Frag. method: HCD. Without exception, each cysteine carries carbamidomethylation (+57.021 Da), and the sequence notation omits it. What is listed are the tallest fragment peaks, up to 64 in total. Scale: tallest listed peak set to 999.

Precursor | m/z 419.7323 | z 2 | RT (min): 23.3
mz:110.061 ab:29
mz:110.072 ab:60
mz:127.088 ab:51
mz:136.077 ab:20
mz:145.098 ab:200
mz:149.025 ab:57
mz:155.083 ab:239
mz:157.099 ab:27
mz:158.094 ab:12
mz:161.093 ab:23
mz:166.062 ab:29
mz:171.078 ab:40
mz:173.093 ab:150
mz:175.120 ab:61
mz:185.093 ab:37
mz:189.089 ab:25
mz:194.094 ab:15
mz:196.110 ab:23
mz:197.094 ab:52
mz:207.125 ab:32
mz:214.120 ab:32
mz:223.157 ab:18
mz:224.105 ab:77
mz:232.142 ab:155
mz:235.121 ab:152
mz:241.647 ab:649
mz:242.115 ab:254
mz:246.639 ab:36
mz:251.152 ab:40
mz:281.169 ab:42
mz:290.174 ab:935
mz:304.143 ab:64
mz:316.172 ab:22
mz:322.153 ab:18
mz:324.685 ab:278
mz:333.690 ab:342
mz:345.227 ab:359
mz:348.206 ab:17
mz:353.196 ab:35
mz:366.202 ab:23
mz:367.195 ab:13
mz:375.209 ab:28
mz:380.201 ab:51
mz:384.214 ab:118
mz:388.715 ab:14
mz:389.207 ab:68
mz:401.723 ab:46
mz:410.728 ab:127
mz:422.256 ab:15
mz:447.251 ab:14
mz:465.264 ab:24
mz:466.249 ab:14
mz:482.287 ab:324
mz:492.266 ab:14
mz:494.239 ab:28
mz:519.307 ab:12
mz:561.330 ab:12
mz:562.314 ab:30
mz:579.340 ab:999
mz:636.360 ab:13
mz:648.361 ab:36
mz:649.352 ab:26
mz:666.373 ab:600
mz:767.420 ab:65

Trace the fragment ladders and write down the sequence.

The precursor has m/z 419.7323 and charge 2+, which gives a neutral mass of 837.450 Da.

The y series is read from the C-terminus and starts from water plus a proton (19.018):
y1 175.120: +156.102 = R
y2 232.142: +57.022 = G
y3 345.227: +113.085 = L/I
y4 482.287: +137.060 = H
y5 579.340: +97.053 = P
y6 666.373: +87.033 = S
y7 767.420: +101.047 = T
The gap from the last y ion to the whole peptide (MH+) is 71.04, which corresponds to A

Start at 1.007 (a proton) and follow the b series from the N-terminus:
b2 173.093: +172.086 = a gap consistent with A + T
b? 494.239: +321.146 = an unassigned stretch
(MH+ - H2O) less the final b ion: 326.21 = an unassigned stretch

Peptide: ATSPHLGR | calculated mass: 837.446 Da. These steps cannot tell L from I.

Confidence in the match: confident, 99%
Annotated peaks: 110.072 (immonium H), 145.098 (a2), 155.083 (b2-H2O), 157.099 (int(SP-CO)), 158.094 (y1-NH3), 161.093 (int(TS-CO)), 171.078 (int(TS-H2O)), 173.093 (b2), 175.120 (y1), 185.093 (int(SP)), 189.089 (int(TS)), 207.125 (int(PH-CO)), 223.157 (int(HL-CO)), 232.142 (y2), 235.121 (int(PH)), 241.647 (y4^2), 242.115 (b3-H2O), 251.152 (int(HL)), 290.174 (y5^2), 304.143 (int(SPH-H2O)), 322.153 (int(SPH)), 324.685 (y6-H2O^2), 333.690 (y6^2), 345.227 (y3), 348.206 (int(PHL)), 375.209 (y7-H2O^2), 384.214 (y7^2), 410.728 (precursor-H2O^2), 465.264 (y4-NH3), 482.287 (y4), 494.239 (b5), 562.314 (y5-NH3), 579.340 (y5), 648.361 (y6-H2O), 649.352 (y6-NH3), 666.373 (y6), 767.420 (y7)